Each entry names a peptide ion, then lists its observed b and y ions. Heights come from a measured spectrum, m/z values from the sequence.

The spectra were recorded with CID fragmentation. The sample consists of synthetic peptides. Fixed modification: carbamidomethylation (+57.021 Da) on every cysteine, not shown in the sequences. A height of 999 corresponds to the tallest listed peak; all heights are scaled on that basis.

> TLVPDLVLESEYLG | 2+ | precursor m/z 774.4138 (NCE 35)
314.207:100 (b3)
352.187:20 (y3)
481.229:20 (y4)
526.287:20 (b5)
568.261:140 (y5)
639.371:200 (b6)
697.304:130 (y6)
738.440:999 (b7)
810.388:919 (y7)
851.524:150 (b8)
909.456:150 (y8)
980.566:260 (b9)
1067.598:30 (b10)
1196.641:80 (b11)
1234.620:280 (y11)
1359.704:220 (b12)

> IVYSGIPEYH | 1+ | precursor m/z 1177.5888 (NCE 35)
448.183:10 (y3)
520.277:50 (b5)
545.235:999 (y4)
633.361:90 (b6)
658.320:30 (y5)
715.341:60 (y6)
802.373:80 (y7)
859.456:40 (b8)
965.436:200 (y8)
1022.519:200 (b9)

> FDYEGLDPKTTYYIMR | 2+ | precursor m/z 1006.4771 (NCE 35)
426.166:20 (b3)
533.248:10 (b9^2+)
538.284:10 (y8^2+)
555.209:30 (b4)
582.307:10 (y4)
583.772:10 (b10^2+)
586.810:30 (y9^2+)
612.230:20 (b5)
644.324:10 (y10^2+)
725.314:30 (b6)
729.376:80 (y12^2+)
745.370:30 (y5)
793.898:40 (y13^2+)
840.341:210 (b7)
846.418:40 (y6)
875.429:170 (y14^2+)
919.421:10 (b15^2+)
932.943:20 (y15^2+)
947.466:80 (y7)
1075.560:20 (y8)
1166.536:10 (b10)
1172.613:999 (y9)
1287.640:100 (y10)
1400.724:10 (y11)
1457.746:30 (y12)
1593.711:10 (b13)
1837.835:20 (b15)